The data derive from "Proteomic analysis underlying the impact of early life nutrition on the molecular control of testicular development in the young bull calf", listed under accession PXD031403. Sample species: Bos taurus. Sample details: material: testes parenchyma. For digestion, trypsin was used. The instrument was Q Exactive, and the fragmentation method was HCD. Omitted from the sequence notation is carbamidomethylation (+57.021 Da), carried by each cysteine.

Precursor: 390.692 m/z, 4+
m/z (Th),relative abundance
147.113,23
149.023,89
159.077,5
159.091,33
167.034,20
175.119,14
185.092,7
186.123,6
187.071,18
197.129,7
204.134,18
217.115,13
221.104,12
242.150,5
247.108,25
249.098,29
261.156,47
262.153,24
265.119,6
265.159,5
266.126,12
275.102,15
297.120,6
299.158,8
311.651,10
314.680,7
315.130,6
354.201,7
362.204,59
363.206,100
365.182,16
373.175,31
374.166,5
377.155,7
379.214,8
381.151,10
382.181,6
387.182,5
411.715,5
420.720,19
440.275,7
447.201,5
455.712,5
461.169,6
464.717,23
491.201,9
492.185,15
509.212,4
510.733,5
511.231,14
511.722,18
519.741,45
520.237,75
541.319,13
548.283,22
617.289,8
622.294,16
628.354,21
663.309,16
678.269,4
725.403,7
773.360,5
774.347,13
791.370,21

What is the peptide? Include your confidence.
EYGEQIDPSTHRK, probability 99%

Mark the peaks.
y1 (147.113) | a2 (265.119) | b2-H2O (275.102) | internal-GEQ-H2O (297.120) | y5++ (314.680) | internal-GEQ (315.130) | y6-H2O++ (354.201) | y6++ (363.206) | y7-H2O++ (411.715) | y7++ (420.720) | y3 (440.275) | b4-H2O (461.169) | y4 (541.319) | y5 (628.354) | y6 (725.403)

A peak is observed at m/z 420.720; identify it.
mz=420.720; ion=y7++; description=the last 7 residues (DPSTHRK), charge 2+

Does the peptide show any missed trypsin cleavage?
Number missed: 1, directly after R12.

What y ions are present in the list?
y1, y3, y4, y5, y6 and y7.